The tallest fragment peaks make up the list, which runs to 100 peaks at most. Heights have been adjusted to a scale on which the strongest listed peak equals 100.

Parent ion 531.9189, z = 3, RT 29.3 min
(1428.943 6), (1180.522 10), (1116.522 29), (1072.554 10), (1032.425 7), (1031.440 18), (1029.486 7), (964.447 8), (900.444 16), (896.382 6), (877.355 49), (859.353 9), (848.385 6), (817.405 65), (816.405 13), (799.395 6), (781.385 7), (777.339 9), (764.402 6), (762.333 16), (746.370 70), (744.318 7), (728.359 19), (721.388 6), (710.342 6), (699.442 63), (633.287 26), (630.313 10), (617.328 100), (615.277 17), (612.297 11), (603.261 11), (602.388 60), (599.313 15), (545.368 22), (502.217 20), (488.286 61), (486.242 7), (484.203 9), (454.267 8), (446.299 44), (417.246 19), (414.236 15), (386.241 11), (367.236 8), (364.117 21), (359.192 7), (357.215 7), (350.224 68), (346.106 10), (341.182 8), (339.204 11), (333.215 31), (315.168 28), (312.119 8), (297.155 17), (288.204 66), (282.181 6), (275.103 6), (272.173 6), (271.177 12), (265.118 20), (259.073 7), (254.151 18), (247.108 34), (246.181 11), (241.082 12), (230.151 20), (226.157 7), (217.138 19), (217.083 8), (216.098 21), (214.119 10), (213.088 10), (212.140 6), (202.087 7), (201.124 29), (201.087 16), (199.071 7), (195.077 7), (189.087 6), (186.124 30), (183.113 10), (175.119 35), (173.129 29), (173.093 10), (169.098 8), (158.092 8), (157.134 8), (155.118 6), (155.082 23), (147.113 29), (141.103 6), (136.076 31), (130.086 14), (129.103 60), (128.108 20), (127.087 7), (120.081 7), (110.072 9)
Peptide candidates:
1. VTNVSEM[+15.9949]AEEAELR - 0.99
PTMs: oxidation on M7 | Precursor error: -0.2 ppm | Protein match: Eukaryotic translation initiation factor 3 subunit G (TIF35, A0A2H3HAH5) | Protein positions: 217-230 | Protein's organism: Gibberella zeae | Observed mass: 1592.735 Da | Residues whose order the peaks leave open: V1-T2, S5-E6
Matched peaks: {"y1-NH3": 158.09, "a2": 173.13, "y1": 175.12, "b2-H2O": 183.11, "b2": 201.12, "y2-NH3": 271.18, "y2": 288.20, "b3-H2O": 297.16, "b3": 315.17, "internal SEM[+15.9949]-H2O": 346.11, "internal SEM[+15.9949]": 364.12, "a4": 386.24, "b4": 414.24, "y3": 417.25, "y4": 488.29, "y5-H2O": 599.31, "b6-H2O": 612.30, "y5": 617.33, "b6": 630.31, "y6-H2O": 728.36, "y6": 746.37, "y7-H2O": 799.40, "y7": 817.41, "b8": 848.39, "y8-CH4SO": 900.44, "y8": 964.45, "y9-CH4SO": 1029.49, "y10-CH4SO": 1116.52, "y10": 1180.52}
Further peaks fit a co-eluting peptide: EYTKEEDPGVLSVK/3 at m/z 531.94, with y1 147.11, y2 246.18, y3 333.22, y4 446.30, y5 545.37, y6 602.39, y7 699.44, y10 1072.55

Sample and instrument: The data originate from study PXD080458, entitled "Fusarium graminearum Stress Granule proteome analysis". The sample was sourced from Fusarium graminearum. Proteins were proteolysed with trypsin. The peptides were measured on Q Exactive.